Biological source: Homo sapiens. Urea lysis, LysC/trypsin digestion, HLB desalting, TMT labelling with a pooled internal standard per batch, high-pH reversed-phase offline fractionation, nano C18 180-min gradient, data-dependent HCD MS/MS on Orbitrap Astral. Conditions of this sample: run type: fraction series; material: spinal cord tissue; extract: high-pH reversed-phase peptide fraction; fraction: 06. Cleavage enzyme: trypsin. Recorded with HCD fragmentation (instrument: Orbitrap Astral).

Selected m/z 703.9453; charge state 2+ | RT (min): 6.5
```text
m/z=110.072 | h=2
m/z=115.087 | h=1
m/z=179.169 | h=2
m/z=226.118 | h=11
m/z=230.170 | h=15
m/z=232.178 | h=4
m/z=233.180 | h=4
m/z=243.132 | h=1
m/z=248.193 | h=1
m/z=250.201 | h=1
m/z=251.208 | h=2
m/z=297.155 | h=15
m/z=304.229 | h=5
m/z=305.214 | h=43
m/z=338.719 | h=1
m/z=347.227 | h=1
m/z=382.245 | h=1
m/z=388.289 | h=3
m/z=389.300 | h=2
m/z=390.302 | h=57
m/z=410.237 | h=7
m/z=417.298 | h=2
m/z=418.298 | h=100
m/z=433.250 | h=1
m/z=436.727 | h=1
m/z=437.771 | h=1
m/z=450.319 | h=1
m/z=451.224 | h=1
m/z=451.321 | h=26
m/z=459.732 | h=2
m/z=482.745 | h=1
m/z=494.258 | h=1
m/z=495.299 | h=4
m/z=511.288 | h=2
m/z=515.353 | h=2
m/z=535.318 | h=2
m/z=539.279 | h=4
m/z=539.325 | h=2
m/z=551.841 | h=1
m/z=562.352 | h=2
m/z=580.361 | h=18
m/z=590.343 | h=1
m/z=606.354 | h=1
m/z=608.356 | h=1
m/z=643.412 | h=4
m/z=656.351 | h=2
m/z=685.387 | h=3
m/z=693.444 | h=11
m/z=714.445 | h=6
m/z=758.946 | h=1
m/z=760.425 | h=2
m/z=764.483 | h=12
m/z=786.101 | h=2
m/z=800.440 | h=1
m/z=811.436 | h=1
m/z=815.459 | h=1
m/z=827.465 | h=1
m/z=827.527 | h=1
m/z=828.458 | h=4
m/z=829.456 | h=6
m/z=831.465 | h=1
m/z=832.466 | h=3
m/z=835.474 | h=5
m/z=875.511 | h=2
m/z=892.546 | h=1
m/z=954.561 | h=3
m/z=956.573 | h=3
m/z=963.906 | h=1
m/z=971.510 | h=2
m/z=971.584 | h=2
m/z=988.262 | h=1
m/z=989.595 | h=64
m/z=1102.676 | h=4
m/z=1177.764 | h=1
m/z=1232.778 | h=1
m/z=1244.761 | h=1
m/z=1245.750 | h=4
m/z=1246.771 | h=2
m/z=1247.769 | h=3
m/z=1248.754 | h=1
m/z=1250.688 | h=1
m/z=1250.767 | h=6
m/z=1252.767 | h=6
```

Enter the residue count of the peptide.
The peptide has 7 residues.

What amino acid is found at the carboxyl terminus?
Lysine (K)

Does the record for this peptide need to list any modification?
Yes. Present: a TMTpro tag on the N-terminus and a TMTpro tag on K7.

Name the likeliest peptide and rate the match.
1. [+304.2071]-IPQALEK[+304.2071] | firm

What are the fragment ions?
226.118 -> internal PQ | 243.132 -> internal LE | 297.155 -> internal PQA | 305.214 -> cleaved tag | 390.302 -> a1 | 410.237 -> internal PQAL | 418.298 -> b1 | 437.771 -> y5-H2O²⁺ | 451.321 -> y1 | 495.299 -> y6²⁺ | 515.353 -> b2 | 539.279 -> internal PQALE | 562.352 -> y2-H2O | 580.361 -> y2 | 643.412 -> b3 | 693.444 -> y3 | 714.445 -> b4 | 764.483 -> y4 | 827.527 -> b5 | 875.511 -> y5-NH3 | 892.546 -> y5 | 956.573 -> b6 | 971.584 -> y6-H2O | 989.595 -> y6

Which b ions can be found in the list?
b1, b2, b3, b4, b5 and b6.

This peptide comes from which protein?
Splicing factor 3B subunit 2 (SF3B2, Q13435), residues 269 to 275.